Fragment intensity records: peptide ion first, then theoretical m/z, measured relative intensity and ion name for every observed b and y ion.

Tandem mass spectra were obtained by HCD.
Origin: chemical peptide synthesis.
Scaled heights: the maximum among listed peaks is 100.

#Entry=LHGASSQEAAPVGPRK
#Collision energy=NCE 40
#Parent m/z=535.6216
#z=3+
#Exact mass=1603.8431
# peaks
147.113|42 = y1
251.150|86 = b2
327.208|28 = y6(2+)
405.691|13 = b8(2+)
457.288|38 = y4
466.241|16 = b5
553.273|23 = b6
556.357|22 = y5
653.409|100 = y6
681.331|28 = b7
724.446|17 = y7
795.484|11 = y8
810.374|17 = b8
924.526|12 = y9

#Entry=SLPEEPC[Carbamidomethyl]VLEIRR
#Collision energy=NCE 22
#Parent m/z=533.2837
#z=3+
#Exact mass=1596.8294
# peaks
201.123|14 = b2
222.656|1 = y3(2+)
298.176|1 = b3
343.719|1 = y5(2+)
427.219|1 = b4
444.304|1 = y3
473.269|1 = y7(2+)
521.795|5 = y8(2+)
556.261|1 = b5
573.347|1 = y4
586.316|5 = y9(2+)
650.838|5 = y10(2+)
699.364|100 = y11(2+)
755.906|1 = y12(2+)

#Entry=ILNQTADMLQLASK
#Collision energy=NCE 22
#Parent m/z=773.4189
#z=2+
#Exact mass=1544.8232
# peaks
147.113|12 = y1
227.175|35 = b2
234.145|34 = y2
305.182|29 = y3
341.218|23 = b3
418.266|21 = y4
469.277|20 = b4
546.325|16 = y5
570.325|19 = b5
603.313|5 = y11(2+)
641.362|11 = b6
659.409|13 = y6
660.335|100 = y12(2+)
716.877|25 = y13(2+)
756.389|11 = b7
790.449|18 = y7
887.429|6 = b8
905.476|43 = y8
976.513|73 = y9
1000.513|7 = b9
1077.561|82 = y10
1128.572|8 = b10
1205.620|26 = y11
1241.656|14 = b11
1312.693|9 = b12
1319.662|45 = y12
1399.725|6 = b13

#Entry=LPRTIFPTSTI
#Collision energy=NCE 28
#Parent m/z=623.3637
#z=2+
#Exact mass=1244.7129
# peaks
132.102|13 = y1
211.144|2 = b2
233.150|51 = y2
320.182|8 = y3
367.245|2 = b3
413.253|8 = b7(2+)
463.777|13 = b8(2+)
468.293|2 = b4
507.293|6 = b9(2+)
518.282|41 = y5
557.816|5 = b10(2+)
566.822|3 = y10(2+)
581.377|16 = b5
665.350|8 = y6
728.445|100 = b6
926.546|47 = b8
1013.578|45 = b9
1114.625|11 = b10
1132.636|4 = y10

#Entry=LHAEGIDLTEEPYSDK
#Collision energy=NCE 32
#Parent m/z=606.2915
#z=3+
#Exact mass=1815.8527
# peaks
147.113|9 = y1
226.119|2 = b4(2+)
251.150|33 = b2
262.140|9 = y2
305.148|17 = y5(2+)
311.171|2 = b6(2+)
322.187|15 = b3
349.172|30 = y3
368.685|6 = b7(2+)
425.227|2 = b8(2+)
451.230|11 = b4
475.751|6 = b9(2+)
484.714|2 = y8(2+)
508.251|19 = b5
512.235|13 = y4
609.288|100 = y5
621.336|26 = b6
736.362|80 = b7
738.330|27 = y6
867.373|34 = y7
950.494|5 = b9
968.421|27 = y8
1079.537|3 = b10
1081.505|3 = y9
1196.532|1 = y10
1208.579|2 = b11

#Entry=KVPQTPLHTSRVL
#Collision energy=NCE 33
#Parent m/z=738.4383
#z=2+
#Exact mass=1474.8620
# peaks
228.171|4 = b2
356.709|5 = y6(2+)
461.777|7 = y8(2+)
474.303|5 = y4
512.301|8 = y9(2+)
575.351|7 = y5
576.330|5 = y10(2+)
624.857|100 = y11(2+)
674.391|7 = y12(2+)
712.410|11 = y6
825.494|4 = y7
922.547|53 = y8
1023.595|20 = y9
1151.653|5 = y10
1248.706|24 = y11

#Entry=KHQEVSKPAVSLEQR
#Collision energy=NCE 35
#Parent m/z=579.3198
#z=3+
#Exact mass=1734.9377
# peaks
175.119|31 = y1
266.161|22 = b2
303.178|32 = y2
394.220|6 = b3
419.233|5 = b7(2+)
432.220|11 = y3
450.251|42 = y8(2+)
467.759|4 = b8(2+)
514.298|5 = y9(2+)
523.262|7 = b4
545.304|15 = y4
557.814|3 = y10(2+)
622.331|15 = b5
632.336|84 = y5
671.870|6 = y12(2+)
709.363|22 = b6
731.405|68 = y6
735.899|12 = y13(2+)
802.442|42 = y7
804.429|14 = y14(2+)
837.458|16 = b7
899.495|100 = y8
1027.589|3 = y9
1114.621|7 = y10

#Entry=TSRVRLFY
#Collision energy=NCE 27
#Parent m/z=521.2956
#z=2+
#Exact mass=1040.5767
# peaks
182.081|100 = y1
189.087|11 = b2
300.682|24 = b5(2+)
329.150|23 = y2
345.188|14 = b3
357.224|14 = b6(2+)
427.256|8 = y6(2+)
430.759|63 = b7(2+)
442.234|3 = y3
470.772|14 = y7(2+)
598.335|14 = y4
600.358|4 = b5
697.403|40 = y5

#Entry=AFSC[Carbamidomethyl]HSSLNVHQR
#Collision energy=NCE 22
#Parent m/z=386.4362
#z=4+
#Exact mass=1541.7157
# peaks
175.119|1 = y1
219.113|15 = b2
220.622|2 = y3(2+)
270.156|1 = y4(2+)
303.178|5 = y2
327.178|1 = y5(2+)
359.856|10 = y9(3+)
383.720|2 = y6(2+)
413.200|8 = y10(3+)
427.236|2 = y7(2+)
440.236|10 = y3
442.211|100 = y11(3+)
470.752|17 = y8(2+)
491.233|44 = y12(3+)
539.281|16 = y9(2+)
619.296|4 = y10(2+)
653.348|4 = y5
662.812|1 = y11(2+)

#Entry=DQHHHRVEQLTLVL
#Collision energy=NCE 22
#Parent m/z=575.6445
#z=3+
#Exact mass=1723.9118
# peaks
132.102|26 = y1
231.170|14 = y2
344.254|1 = y3
520.244|1 = b8(2+)
584.274|1 = b9(2+)
640.816|5 = b10(2+)
691.340|31 = b11(2+)
747.882|100 = b12(2+)
797.416|77 = b13(2+)

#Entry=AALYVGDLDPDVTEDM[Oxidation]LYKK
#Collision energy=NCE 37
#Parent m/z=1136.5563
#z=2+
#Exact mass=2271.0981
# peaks
143.081|11 = b2
147.113|4 = y1
256.166|100 = b3
275.208|10 = y2
419.229|23 = b4
438.271|8 = y3
518.297|5 = b5
551.355|7 = y4
677.832|3 = y11(2+)
690.346|2 = b7
698.391|10 = y5
813.417|5 = y6
942.460|4 = y7
1043.508|7 = y8
1142.576|4 = y9
1257.603|1 = y10
1354.656|15 = y11
1469.683|2 = y12

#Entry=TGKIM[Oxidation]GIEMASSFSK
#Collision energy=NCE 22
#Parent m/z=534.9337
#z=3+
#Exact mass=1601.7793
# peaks
147.113|8 = y1
159.076|7 = b2
234.145|9 = y2
274.149|3 = b5(2+)
287.171|3 = b3
302.660|6 = b6(2+)
313.661|10 = y6(2+)
359.202|56 = b7(2+)
379.181|37 = y7(2+)
381.213|8 = y3
400.255|2 = b4
423.723|80 = b8(2+)
443.702|16 = y8(2+)
468.245|22 = y4
489.243|40 = b9(2+)
500.244|2 = y9(2+)
524.762|29 = b10(2+)
547.291|18 = b5
555.277|92 = y5
568.278|5 = b11(2+)
604.312|26 = b6
611.794|1 = b12(2+)
626.314|100 = y6
717.396|39 = b7
722.862|6 = y13(2+)
728.844|2 = b14(2+)
751.373|15 = y14(2+)
757.355|80 = y7
846.439|35 = b8
886.398|80 = y8
977.479|6 = b9